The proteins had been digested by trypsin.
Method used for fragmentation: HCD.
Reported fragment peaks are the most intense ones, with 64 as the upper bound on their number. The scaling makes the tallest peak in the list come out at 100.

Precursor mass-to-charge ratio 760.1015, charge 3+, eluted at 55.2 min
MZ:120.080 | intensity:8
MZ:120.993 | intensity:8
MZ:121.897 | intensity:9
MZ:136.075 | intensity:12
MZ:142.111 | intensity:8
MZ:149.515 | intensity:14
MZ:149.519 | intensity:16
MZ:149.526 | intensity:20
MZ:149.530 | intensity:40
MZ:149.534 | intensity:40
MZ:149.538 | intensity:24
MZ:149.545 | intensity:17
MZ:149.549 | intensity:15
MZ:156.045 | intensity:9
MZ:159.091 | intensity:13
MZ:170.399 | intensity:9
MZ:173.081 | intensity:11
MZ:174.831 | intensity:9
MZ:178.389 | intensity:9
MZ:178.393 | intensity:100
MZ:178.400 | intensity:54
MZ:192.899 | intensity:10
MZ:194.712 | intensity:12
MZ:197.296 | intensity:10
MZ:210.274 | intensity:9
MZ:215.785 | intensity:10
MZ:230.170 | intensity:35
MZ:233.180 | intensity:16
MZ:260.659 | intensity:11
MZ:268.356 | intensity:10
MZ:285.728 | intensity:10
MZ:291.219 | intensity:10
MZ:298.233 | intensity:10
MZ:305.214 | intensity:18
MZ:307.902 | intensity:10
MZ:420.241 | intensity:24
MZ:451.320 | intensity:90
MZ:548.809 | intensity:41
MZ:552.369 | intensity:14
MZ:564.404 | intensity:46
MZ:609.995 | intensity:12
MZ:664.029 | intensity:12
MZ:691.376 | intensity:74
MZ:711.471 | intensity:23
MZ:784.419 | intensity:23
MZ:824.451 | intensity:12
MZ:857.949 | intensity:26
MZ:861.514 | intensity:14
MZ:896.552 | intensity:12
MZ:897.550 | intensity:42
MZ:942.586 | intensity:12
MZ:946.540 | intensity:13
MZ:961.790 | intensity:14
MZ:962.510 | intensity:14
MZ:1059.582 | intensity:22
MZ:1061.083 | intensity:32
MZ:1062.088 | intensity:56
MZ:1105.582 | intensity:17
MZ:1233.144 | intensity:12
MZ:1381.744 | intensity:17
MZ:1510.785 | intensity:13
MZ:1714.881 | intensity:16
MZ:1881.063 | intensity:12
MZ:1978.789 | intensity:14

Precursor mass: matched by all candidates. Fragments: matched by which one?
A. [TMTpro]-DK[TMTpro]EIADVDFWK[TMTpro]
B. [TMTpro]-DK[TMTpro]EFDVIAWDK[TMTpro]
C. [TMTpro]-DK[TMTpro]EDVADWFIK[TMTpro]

It's C: [TMTpro]-DK[TMTpro]EDVADWFIK[TMTpro].

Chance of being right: 99%
Peak assignments: y1 (451.320), y2 (564.404), y3 (711.471), y4 (897.550), b1 (420.241), b4^2 (548.809), b7 (1381.744), b7^2 (691.376), b8^2 (784.419), b9 (1714.881), b9^2 (857.949), immonium F (120.080), immonium W (159.091), tag ion (305.214)